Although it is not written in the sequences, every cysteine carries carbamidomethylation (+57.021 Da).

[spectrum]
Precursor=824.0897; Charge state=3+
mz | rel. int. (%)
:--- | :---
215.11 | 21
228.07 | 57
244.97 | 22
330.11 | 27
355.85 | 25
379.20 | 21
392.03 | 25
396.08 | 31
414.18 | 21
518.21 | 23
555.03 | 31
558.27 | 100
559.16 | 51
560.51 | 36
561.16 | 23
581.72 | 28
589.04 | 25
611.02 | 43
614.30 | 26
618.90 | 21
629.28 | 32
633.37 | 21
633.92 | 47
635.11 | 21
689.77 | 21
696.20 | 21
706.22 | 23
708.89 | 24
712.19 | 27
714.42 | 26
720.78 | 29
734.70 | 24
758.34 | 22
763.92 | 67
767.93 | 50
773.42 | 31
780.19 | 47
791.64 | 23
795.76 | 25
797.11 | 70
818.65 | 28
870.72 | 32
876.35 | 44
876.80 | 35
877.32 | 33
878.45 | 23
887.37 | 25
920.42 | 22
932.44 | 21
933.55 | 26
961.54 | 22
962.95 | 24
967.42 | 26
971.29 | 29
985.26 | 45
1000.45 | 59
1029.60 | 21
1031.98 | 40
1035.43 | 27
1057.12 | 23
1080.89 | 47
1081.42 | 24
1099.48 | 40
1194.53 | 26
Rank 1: AGVSSFGIGGTNSHVVLEEAPSQVK 0.90
Modified residues: none
Calculated mass: 2469.2500 Da
Precursor mass error: -1.1 ppm
From protein: Beta-ketoacyl synthase (Tery_3821, Q10Y09)
Residues: 421-445
Species: Trichodesmium erythraeum
What each peak is: 228.07: b3, 558.27: y5, 629.28: y6, 712.19: y13 2+, 758.34: y7, 876.35: y17 2+, 887.37: y8, 961.54: y19 2+, 1000.45: y9, 1035.43: y20 2+, 1099.48: y10

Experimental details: The sample is from Trichodesmium erythraeum IMS101. The sample: strain: IMS101. Digestion protease: trypsin. Data were collected on Orbitrap Fusion. Fragments were measured at unit resolution, so match them within 0.5 m/z.